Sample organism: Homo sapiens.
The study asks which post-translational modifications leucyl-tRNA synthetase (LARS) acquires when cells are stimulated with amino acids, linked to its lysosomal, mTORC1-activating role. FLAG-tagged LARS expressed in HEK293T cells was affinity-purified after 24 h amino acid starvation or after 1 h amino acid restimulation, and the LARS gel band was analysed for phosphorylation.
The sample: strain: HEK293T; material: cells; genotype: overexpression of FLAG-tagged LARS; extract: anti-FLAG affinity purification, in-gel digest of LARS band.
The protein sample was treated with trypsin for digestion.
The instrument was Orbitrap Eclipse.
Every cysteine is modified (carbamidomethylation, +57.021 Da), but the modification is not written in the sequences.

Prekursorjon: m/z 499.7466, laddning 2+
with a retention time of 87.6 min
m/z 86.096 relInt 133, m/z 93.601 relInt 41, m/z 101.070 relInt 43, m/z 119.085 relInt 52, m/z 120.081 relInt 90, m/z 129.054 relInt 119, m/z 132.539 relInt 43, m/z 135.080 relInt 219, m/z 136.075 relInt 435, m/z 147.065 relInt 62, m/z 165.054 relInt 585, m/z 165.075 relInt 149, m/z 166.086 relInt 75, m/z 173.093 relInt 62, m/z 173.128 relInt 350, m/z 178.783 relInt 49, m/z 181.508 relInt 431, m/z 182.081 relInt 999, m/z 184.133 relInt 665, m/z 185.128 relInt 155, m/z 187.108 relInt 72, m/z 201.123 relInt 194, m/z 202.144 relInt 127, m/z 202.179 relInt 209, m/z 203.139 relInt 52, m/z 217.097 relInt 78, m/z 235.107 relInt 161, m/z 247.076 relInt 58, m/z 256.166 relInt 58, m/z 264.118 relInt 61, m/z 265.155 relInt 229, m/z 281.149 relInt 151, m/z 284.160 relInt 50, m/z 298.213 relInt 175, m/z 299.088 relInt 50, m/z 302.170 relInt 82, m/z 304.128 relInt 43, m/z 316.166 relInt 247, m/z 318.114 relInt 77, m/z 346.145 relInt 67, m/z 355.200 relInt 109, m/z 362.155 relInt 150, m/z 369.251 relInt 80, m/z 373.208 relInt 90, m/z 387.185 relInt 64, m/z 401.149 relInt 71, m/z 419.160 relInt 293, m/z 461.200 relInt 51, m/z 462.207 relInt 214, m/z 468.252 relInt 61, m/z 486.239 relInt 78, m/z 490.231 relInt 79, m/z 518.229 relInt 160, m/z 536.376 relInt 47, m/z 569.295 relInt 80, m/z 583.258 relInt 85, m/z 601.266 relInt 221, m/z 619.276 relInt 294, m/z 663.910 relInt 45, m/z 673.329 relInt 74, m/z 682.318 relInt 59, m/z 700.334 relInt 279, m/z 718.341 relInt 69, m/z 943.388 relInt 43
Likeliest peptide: TVTAMDVVY
Certainty: 99%
Elemental formula: C44H71N9O15S; Precursor mass error: -0.4 ppm; Explained intensity: 39%; Backbone bonds with an ion: 6 of 8; Taxon: Homo sapiens; Precursor neutral mass: 997.479 Da; Order not fixed by the main ion series: T1-V2, M5-D6
Interpreted peaks:
m/z 86.096 relInt 133 annotation n/a, m/z 93.601 relInt 41 annotation n/a, m/z 101.070 relInt 43 annotation n/a, m/z 119.085 relInt 52 annotation n/a, m/z 120.081 relInt 90 annotation n/a, m/z 129.054 relInt 119 annotation n/a, m/z 132.539 relInt 43 annotation n/a, m/z 135.080 relInt 219 annotation n/a, m/z 136.075 relInt 435 annotation Y immonium, m/z 147.065 relInt 62 annotation n/a, m/z 165.054 relInt 585 annotation n/a, m/z 165.075 relInt 149 annotation n/a, m/z 166.086 relInt 75 annotation n/a, m/z 173.093 relInt 62 annotation n/a, m/z 173.128 relInt 350 annotation a2+, m/z 178.783 relInt 49 annotation n/a, m/z 181.508 relInt 431 annotation n/a, m/z 182.081 relInt 999 annotation y1+, m/z 184.133 relInt 665 annotation n/a, m/z 185.128 relInt 155 annotation n/a, m/z 187.108 relInt 72 annotation n/a, m/z 201.123 relInt 194 annotation b2+, m/z 202.144 relInt 127 annotation n/a, m/z 202.179 relInt 209 annotation n/a, m/z 203.139 relInt 52 annotation n/a, m/z 217.097 relInt 78 annotation n/a, m/z 235.107 relInt 161 annotation n/a, m/z 247.076 relInt 58 annotation n/a, m/z 256.166 relInt 58 annotation n/a, m/z 264.118 relInt 61 annotation n/a, m/z 265.155 relInt 229 annotation n/a, m/z 281.149 relInt 151 annotation y2+, m/z 284.160 relInt 50 annotation b3-H2O+, m/z 298.213 relInt 175 annotation n/a, m/z 299.088 relInt 50 annotation n/a, m/z 302.170 relInt 82 annotation b3+, m/z 304.128 relInt 43 annotation n/a, m/z 316.166 relInt 247 annotation n/a, m/z 318.114 relInt 77 annotation internal-AMD, m/z 346.145 relInt 67 annotation internal-MDV, m/z 355.200 relInt 109 annotation b4-H2O+, m/z 362.155 relInt 150 annotation n/a, m/z 369.251 relInt 80 annotation n/a, m/z 373.208 relInt 90 annotation b4+, m/z 387.185 relInt 64 annotation n/a, m/z 401.149 relInt 71 annotation n/a, m/z 419.160 relInt 293 annotation internal-TAMD, m/z 461.200 relInt 51 annotation n/a, m/z 462.207 relInt 214 annotation n/a, m/z 468.252 relInt 61 annotation n/a, m/z 486.239 relInt 78 annotation b5-H2O+, m/z 490.231 relInt 79 annotation n/a, m/z 518.229 relInt 160 annotation n/a, m/z 536.376 relInt 47 annotation n/a, m/z 569.295 relInt 80 annotation n/a, m/z 583.258 relInt 85 annotation n/a, m/z 601.266 relInt 221 annotation b6-H2O+, m/z 619.276 relInt 294 annotation b6+, m/z 663.910 relInt 45 annotation n/a, m/z 673.329 relInt 74 annotation n/a, m/z 682.318 relInt 59 annotation n/a, m/z 700.334 relInt 279 annotation b7-H2O+, m/z 718.341 relInt 69 annotation b7+, m/z 943.388 relInt 43 annotation n/a